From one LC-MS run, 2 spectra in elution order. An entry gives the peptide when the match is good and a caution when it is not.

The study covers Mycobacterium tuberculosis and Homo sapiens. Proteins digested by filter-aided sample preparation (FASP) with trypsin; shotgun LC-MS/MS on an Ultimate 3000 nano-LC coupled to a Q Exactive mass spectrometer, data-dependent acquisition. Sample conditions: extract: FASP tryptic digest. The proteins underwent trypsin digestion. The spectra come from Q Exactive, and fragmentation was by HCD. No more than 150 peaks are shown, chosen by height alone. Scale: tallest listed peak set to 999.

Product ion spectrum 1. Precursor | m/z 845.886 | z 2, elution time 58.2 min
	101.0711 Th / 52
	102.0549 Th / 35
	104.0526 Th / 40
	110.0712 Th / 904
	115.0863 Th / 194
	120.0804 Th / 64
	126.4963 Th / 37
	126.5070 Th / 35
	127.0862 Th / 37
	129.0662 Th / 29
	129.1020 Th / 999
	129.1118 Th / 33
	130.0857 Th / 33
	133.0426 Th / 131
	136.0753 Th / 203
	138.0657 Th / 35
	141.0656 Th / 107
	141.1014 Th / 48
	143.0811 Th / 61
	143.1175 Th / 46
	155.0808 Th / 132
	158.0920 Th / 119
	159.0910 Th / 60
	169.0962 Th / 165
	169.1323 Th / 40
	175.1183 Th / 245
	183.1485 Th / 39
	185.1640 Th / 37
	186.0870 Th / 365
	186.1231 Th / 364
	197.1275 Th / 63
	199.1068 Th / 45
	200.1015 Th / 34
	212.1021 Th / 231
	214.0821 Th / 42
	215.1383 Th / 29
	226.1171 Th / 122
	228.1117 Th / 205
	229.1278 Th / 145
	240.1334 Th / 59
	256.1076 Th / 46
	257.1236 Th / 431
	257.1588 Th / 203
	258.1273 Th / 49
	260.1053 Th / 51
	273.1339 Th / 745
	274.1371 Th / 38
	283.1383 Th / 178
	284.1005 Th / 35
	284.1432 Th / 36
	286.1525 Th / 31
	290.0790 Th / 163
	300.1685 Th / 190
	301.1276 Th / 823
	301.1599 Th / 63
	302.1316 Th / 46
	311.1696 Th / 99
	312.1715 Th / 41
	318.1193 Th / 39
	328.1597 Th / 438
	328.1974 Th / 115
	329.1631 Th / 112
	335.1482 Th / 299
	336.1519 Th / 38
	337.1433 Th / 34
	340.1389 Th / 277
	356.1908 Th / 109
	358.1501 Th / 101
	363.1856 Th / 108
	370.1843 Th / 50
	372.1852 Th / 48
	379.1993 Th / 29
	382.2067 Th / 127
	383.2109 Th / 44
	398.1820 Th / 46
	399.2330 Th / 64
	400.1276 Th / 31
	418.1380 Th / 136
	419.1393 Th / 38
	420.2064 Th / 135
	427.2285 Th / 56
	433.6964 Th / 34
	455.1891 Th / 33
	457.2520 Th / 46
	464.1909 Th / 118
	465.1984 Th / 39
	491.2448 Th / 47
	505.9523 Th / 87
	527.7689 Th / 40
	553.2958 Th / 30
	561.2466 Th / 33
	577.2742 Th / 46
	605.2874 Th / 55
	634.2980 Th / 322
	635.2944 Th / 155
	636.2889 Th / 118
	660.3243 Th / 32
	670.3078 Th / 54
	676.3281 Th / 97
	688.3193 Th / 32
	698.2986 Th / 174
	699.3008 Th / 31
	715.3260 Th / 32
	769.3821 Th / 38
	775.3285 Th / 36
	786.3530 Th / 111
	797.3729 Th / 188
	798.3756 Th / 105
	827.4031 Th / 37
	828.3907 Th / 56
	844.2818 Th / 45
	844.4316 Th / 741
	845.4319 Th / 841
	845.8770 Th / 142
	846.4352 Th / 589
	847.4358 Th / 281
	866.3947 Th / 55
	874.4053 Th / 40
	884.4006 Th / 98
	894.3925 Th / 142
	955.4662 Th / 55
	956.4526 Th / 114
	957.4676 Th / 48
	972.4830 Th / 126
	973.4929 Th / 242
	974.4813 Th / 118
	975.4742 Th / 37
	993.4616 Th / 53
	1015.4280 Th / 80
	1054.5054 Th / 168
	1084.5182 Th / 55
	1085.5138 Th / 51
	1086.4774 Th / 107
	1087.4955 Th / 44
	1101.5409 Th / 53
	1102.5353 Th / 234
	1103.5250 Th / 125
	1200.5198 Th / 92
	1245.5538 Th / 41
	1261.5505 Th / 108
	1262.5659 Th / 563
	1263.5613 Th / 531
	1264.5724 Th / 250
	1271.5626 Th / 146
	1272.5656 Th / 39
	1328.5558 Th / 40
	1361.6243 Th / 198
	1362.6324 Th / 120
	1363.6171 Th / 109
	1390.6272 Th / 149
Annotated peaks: y3 +KDT at 363.1856 | y4 +G at 420.2064 | y5 +A at 491.2448 | y6 +N at 605.2874 | y7 +A at 676.3281 | y9 +SM at 894.3925 | y10 +V at 993.4616 | y14 at 1390.6272 | b2 +HY at 301.1276 | b3 +G at 358.1501 | b6 +PGW at 698.2986 | b7 +V at 797.3729 | b8 +S at 884.4006 | b9 +M at 1015.4280 | b10 +A at 1086.4774 | b11 +N at 1200.5198 | b12 +A at 1271.5626 | b12++ at 636.2889 | b15++ +GKD at 786.3530 | y1-H2O at 102.0549 | b3-H2O at 340.1389 | b8-H2O at 866.3947 | b8-H2O++ at 433.6964 | a2 at 273.1339 | a6 at 670.3078 | p++ at 845.8770 | internal-GPG at 212.1021 | internal-ANA at 257.1236 | internal-AGK at 257.1588 | internal-AGKD at 372.1852 | internal-GPGW at 398.1820 | imm M at 104.0526 | imm H at 110.0712 | imm Y at 136.0753 | imm W at 159.0910 | internal-ANA isotope at 258.1273 | a2 isotope at 274.1371 | b2 isotope at 302.1316 | b6 isotope at 699.3008 | b7 isotope at 798.3756 | b12 isotope at 1272.5656
Candidate: HYGPGWVSMANAGKDT
Reliability: high, 99%
Chemical formula: C74H107N21O23S
Theoretical neutral mass: 1689.7569 Da
Bond coverage: 11 of 15
Source protein: Peptidyl-prolyl cis-trans isomerase B (PPIB, P23284)
Species: Homo sapiens

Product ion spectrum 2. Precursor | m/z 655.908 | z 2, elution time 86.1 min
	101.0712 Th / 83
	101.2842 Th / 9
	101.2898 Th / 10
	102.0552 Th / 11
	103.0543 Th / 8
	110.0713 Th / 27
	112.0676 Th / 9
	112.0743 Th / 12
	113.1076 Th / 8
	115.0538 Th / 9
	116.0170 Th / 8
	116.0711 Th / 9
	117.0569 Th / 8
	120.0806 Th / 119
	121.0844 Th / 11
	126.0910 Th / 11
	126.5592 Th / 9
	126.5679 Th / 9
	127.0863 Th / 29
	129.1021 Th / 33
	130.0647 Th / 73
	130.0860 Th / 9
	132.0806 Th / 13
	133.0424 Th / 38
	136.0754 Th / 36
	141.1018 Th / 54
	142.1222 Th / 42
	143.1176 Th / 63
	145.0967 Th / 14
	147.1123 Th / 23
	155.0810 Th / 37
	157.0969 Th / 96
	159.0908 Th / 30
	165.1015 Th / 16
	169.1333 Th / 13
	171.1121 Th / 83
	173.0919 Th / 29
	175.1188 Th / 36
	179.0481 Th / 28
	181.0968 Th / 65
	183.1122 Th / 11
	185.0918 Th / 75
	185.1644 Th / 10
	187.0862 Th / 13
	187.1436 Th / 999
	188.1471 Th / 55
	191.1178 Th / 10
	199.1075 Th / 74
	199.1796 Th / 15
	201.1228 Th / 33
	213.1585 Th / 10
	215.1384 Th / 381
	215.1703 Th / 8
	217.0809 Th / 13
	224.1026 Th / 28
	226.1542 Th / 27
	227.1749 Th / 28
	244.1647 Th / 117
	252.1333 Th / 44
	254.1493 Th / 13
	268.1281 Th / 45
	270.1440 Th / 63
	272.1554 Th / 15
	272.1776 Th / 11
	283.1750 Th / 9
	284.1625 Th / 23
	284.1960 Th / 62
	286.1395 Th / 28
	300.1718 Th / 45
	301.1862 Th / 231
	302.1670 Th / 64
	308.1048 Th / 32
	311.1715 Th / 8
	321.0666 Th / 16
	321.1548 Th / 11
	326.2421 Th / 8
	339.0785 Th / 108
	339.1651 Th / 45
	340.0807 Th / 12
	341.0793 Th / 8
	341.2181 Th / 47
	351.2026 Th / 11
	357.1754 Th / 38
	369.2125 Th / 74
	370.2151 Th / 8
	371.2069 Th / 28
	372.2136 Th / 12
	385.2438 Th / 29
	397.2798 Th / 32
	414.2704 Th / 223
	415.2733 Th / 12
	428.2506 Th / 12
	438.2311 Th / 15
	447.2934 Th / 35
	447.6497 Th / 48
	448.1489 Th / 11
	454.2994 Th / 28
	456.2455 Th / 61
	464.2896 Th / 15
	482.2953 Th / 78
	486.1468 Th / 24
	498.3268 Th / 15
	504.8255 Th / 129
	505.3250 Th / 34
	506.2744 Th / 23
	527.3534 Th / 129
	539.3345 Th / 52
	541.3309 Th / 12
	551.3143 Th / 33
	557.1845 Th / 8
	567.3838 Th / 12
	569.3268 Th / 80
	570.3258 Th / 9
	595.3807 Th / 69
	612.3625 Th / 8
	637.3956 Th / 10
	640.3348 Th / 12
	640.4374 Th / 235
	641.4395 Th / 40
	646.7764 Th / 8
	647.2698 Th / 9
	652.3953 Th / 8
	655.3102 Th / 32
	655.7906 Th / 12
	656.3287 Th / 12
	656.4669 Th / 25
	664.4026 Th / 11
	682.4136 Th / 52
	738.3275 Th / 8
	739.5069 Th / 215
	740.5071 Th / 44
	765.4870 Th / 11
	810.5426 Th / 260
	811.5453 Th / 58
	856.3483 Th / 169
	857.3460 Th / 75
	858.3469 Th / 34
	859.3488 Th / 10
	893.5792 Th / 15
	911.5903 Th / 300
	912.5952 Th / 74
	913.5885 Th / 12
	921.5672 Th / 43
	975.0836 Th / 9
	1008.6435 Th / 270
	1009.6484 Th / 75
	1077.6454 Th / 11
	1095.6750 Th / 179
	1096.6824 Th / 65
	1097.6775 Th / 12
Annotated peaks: y1 +K at 147.1123 | y2 +P at 244.1647 | y4 +GL at 414.2704 | y5 +L at 527.3534 | y6 +L at 640.4374 | y10 at 1095.6750 | y1-H2O at 129.1021 | y1-NH3 at 130.0860 | y2-H2O at 226.1542 | imm E at 102.0552 | y4 isotope at 415.2733 | y6 isotope at 641.4395 | y10 isotope at 1096.6824 | y10 2nd isotope at 1097.6775
Candidate: NVIGERLLGLPK isolated at M+2
Reliability: very low, 25%
Not ruled out: other (medium, 75%)